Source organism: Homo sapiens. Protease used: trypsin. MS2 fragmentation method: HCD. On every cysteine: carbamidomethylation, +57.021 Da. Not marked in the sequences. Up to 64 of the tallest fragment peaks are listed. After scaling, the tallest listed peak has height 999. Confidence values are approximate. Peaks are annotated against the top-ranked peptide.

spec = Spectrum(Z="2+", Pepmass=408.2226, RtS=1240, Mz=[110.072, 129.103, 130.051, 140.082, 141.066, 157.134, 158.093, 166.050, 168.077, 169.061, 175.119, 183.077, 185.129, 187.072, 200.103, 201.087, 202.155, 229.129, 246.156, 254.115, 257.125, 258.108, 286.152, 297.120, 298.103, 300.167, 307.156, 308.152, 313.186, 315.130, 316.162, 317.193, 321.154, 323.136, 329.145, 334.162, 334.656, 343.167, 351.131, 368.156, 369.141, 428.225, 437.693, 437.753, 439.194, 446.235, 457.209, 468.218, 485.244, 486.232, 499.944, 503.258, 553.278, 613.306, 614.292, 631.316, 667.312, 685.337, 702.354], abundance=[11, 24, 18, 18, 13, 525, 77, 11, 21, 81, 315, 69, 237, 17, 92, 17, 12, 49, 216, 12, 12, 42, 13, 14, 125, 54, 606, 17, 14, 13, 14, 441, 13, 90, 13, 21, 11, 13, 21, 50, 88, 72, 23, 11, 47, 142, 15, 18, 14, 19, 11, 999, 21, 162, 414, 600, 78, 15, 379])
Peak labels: 175.119 -> y1 +R | 246.156 -> y2 +A | 317.193 -> y3 +A | 446.235 -> y4 +E | 503.258 -> y5 +G | 631.316 -> y6 +Q | 316.162 -> y6^2 | 702.354 -> y7 +A | 185.129 -> b2 +LA | 313.186 -> b3 +Q | 158.093 -> y1-NH3 | 229.129 -> y2-NH3 | 300.167 -> y3-NH3 | 428.225 -> y4-H2O | 485.244 -> y5-H2O | 486.232 -> y5-NH3 | 613.306 -> y6-H2O | 614.292 -> y6-NH3 | 307.156 -> y6-H2O^2 | 343.167 -> y7-NH3^2 | 157.134 -> a2 | 169.061 -> GE-H2O internal | 183.077 -> EA-H2O internal | 187.072 -> GE internal | 200.103 -> AQ internal | 201.087 -> EA internal | 257.125 -> AQG internal | 258.108 -> GEA internal | 297.120 -> QGE-H2O internal | 315.130 -> QGE internal | 329.145 -> GEAA internal
Ranked matches: {"LAQGEAAR": "99%"}
Molecular formula: C33H58N12O12
Calculated monoisotopic mass: 814.4297 Da
Error: +1.1 ppm
Share of listed intensity explained: 87%
From protein: Protein artemis (DCLRE1C, Q96SD1)
Protein positions: 139-146
Order taken from the database: none